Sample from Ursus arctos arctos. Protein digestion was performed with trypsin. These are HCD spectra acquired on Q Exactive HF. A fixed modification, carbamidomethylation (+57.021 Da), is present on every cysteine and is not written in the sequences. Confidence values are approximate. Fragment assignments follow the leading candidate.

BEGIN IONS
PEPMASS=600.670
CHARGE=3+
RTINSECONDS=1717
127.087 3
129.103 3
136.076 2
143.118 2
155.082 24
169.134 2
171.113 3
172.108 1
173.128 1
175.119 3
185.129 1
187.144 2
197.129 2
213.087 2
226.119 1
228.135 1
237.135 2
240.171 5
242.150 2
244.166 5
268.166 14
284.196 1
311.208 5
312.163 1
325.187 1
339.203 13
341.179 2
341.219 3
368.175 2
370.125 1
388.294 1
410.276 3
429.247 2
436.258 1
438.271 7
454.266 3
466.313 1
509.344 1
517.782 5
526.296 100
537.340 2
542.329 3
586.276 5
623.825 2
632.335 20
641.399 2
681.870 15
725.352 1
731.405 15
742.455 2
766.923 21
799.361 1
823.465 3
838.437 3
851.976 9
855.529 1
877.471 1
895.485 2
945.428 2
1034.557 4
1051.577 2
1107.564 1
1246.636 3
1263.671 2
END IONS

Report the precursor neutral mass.
M = (m/z − 1.00728) × 3 = 1798.988 Da.

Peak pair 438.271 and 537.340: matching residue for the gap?
Gap of 99.069 observed, consistent with residue mass 99.068 for valine (V).

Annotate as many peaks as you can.
175.119 → y1 +R
586.276 → y5
1051.577 → y9
526.296 → y9^2+
1263.671 → y11 +PD
632.335 → y11^2+
681.870 → y12^2+ +V
731.405 → y13^2+ +V
766.923 → y14^2+ +A
823.465 → y15^2+ +I
851.976 → y16^2+ +G
155.082 → b2 +PG
268.166 → b3 +I
339.203 → b4 +A
438.271 → b5 +V
537.340 → b6 +V
312.163 → y3-17
725.352 → y6-17
838.437 → y7-17
1034.557 → y9-17
517.782 → y9-17^2+
1246.636 → y11-17
623.825 → y11-17^2+
127.087 → a2
240.171 → a3
311.208 → a4
410.276 → a5
509.344 → a6
143.118 → internal-GI-28
169.134 → internal-VP-28
171.113 → internal-GI
185.129 → internal-IA
197.129 → internal-VP
213.087 → internal-PD
242.150 → internal-GIA
284.196 → internal-IAV
341.219 → internal-GIAV
466.313 → internal-PVLR

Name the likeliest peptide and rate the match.
PGIAVVPDPVLRPCPGR - very strong